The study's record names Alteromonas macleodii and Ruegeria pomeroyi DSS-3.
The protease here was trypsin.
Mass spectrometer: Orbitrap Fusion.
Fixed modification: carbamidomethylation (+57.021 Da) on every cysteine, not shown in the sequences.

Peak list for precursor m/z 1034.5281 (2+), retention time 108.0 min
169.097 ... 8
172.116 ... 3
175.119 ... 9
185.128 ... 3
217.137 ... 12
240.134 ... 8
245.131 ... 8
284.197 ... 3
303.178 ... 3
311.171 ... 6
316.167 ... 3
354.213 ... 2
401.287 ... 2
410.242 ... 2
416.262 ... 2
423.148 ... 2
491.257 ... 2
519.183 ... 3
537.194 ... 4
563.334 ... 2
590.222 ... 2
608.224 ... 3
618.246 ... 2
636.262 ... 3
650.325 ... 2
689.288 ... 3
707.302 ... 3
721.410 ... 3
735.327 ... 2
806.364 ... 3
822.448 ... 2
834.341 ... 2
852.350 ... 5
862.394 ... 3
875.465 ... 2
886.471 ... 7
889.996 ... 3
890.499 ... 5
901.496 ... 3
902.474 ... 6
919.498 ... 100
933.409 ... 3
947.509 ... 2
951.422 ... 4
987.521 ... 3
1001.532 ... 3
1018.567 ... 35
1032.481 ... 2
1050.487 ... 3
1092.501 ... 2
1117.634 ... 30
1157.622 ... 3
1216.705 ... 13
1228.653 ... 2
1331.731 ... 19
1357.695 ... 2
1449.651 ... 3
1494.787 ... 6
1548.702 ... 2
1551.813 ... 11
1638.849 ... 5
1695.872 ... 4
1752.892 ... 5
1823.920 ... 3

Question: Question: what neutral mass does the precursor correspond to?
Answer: The calculation (m/z − 1.00728) × 2 returns 2067.042 Da.

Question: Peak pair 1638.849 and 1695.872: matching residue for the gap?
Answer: Peak-to-peak difference 57.023; matches glycine (G), residue mass 57.021.

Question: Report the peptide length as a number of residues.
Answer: 20 residues long.

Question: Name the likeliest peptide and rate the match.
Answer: MLAGGSGYDVVVPTGTFLQR
Estimated probability: 99%

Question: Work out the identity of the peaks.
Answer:
175.119: y1
185.128: int LA
217.137: a2
245.131: b2
303.178: y2
316.167: b3
416.262: y3
423.148: int SGYD
563.334: y4
822.448: y7
834.341: b9-18
852.350: b9
901.496: y8-18
902.474: y8-17
919.498: y8
933.409: b10-18
951.422: b10
1001.532: y9-17
1018.567: y9
1032.481: b11-18
1050.487: b11
1117.634: y10
1216.705: y11
1331.731: y12
1494.787: y13
1551.813: y14
1638.849: y15
1695.872: y16
1752.892: y17
1823.920: y18